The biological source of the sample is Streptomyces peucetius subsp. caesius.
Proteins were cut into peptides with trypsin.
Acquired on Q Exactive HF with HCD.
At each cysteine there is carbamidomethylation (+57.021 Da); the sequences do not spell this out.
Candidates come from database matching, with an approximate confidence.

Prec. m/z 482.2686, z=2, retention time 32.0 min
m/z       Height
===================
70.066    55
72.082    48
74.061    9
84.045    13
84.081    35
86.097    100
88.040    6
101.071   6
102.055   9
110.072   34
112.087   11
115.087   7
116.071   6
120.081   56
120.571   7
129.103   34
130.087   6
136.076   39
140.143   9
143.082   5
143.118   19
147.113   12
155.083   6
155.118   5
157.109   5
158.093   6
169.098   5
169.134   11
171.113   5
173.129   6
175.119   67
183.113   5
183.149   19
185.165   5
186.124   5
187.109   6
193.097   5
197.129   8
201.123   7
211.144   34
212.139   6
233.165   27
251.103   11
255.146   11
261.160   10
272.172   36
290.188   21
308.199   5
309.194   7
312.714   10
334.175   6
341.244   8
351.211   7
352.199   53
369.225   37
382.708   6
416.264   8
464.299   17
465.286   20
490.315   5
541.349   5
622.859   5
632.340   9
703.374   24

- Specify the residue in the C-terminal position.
  That is arginine (R).

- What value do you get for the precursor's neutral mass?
  First m/z − 1.00728, then × 2: 962.523 Da.

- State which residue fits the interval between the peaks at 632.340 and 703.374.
  The step is 71.034; alanine (A) has residue mass 71.037 and matches it.

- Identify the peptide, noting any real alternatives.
  LFASEAAVR [very high]

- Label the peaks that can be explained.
  175.119 y1+ +R; 416.264 y4+ +AAV; 632.340 y6+ +SE; 703.374 y7+ +A; 261.160 b2+ +LF; 157.109 y1-H2O+; 158.093 y1-NH3+; 233.165 a2+; 72.082 Imm-V; 84.045 Imm-E-H2O; 86.097 Imm-L/I; 102.055 Imm-E; 112.087 Imm-R-NH3; 120.081 Imm-F

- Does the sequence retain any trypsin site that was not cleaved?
  No missed sites.

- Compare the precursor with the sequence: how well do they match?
  m/z (calc) = 482.2665; error = +4.3 ppm.

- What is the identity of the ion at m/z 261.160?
  Ion: b2+. m/z: 261.160. Corresponds to the first 2 residues (LF), charge 1+.